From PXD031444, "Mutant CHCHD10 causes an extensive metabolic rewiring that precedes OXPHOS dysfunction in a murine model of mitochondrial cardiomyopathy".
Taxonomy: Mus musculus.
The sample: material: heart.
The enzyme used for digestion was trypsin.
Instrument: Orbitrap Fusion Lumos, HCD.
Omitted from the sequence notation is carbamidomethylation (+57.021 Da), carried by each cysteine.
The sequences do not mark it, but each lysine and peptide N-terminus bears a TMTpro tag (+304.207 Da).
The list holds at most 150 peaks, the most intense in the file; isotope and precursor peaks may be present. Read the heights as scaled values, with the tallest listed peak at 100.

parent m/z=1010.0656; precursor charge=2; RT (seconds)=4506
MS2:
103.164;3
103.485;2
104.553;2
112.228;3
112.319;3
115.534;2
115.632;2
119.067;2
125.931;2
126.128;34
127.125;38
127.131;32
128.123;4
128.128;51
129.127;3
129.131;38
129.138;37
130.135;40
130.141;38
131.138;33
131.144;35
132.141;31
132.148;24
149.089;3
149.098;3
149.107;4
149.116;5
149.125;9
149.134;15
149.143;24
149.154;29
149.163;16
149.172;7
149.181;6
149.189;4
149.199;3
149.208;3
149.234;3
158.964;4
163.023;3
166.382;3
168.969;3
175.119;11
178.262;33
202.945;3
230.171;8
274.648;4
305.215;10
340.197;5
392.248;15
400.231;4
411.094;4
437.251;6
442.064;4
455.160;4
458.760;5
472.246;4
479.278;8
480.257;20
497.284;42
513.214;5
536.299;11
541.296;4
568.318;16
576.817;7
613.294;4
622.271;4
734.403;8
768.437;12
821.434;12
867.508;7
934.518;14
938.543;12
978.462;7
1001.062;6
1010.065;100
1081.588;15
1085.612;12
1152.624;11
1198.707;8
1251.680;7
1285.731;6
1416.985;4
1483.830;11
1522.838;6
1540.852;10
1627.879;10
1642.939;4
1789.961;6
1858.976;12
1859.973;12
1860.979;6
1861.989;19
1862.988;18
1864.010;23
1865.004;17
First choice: SSGPTSLFAVTVAPPGAR, probability 0.99
Mods: only the fixed ones
Mass error: +2.2 ppm
Bond coverage: 13 of 17
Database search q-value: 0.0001
From protein: Heterogeneous nuclear ribonucleoprotein U (Hnrnpu, Q8VEK3)
Organism: Mus musculus
Measured neutral mass: 2018.117 Da
Order taken from the database: P4-T5, T11-V12, P15-A17
Ions assigned:
y1 175.119
y4 400.231
y5 497.284
y6 568.318
y8 768.437
y9 867.508
y10 938.543
y11 1085.612
y12 1198.707
y13 1285.731
y15 1483.830
y16 1540.852
y17 1627.879
b1 392.248
b2 479.278
b3 536.299
b5 734.403
b6 821.434
b7 934.518
b8 1081.588
b9 1152.624
b10 1251.680
b13 1522.838
y5-NH3 480.257
precursor-H2O++ 1001.062
precursor++ 1010.065
whole tag 305.215
reporter 126.128
reporter 127.125
reporter 127.131
reporter 128.123
reporter 128.128
reporter 129.127
reporter 129.131
reporter 129.138
reporter 130.135
reporter 130.141
reporter 131.138
reporter 131.144
reporter 132.141
reporter 132.148